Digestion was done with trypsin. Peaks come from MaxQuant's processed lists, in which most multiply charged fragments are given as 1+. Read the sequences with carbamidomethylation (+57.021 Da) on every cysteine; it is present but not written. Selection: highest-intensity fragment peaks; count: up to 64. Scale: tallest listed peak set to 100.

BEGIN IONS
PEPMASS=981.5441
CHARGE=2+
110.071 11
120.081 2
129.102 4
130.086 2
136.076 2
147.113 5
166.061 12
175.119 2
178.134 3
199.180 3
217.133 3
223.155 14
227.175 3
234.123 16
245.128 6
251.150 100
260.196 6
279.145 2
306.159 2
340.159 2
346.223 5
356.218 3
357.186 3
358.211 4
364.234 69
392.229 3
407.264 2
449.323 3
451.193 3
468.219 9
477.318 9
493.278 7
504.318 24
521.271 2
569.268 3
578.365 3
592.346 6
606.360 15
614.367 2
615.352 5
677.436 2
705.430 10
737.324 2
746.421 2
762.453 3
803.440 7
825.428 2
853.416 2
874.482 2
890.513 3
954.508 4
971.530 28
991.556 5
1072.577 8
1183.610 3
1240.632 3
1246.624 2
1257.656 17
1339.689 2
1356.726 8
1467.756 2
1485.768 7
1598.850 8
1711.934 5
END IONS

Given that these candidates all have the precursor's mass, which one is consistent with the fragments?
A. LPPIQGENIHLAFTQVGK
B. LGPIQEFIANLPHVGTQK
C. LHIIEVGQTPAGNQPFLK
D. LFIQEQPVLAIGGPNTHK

C, that is, LHIIEVGQTPAGNQPFLK. Matched b and y ions: 3 for A, 1 for B, 22 for C and 1 for D.

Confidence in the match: 0.99
Marked peaks:
110.07	imm H
120.08	imm F
129.10	y1-H2O
130.09	y1-NH3
147.11	y1
199.18	int. II-CO
217.13	int. PF-CO
223.16	a2
227.18	int. II
245.13	int. PF
251.15	b2
260.20	y2
340.16	int. NQP
346.22	b3-H2O
356.22	int. IIE
358.21	int. PFL
364.23	b3
407.26	y3
449.32	a4
468.22	int. PAGNQ
477.32	b4
493.28	int. HIIE
504.32	y4
578.37	a5
606.36	b5
615.35	y5-NH3
677.44	a6
705.43	b6
746.42	y6
762.45	b7
803.44	y7
874.48	y8
890.51	b8
954.51	y9-NH3
971.53	y9
991.56	b9
1072.58	y10
1183.61	y11-NH3
1240.63	y12-NH3
1257.66	y12
1339.69	y13-NH3
1356.73	y13
1467.76	y14-H2O
1485.77	y14
1598.85	y15
1711.93	y16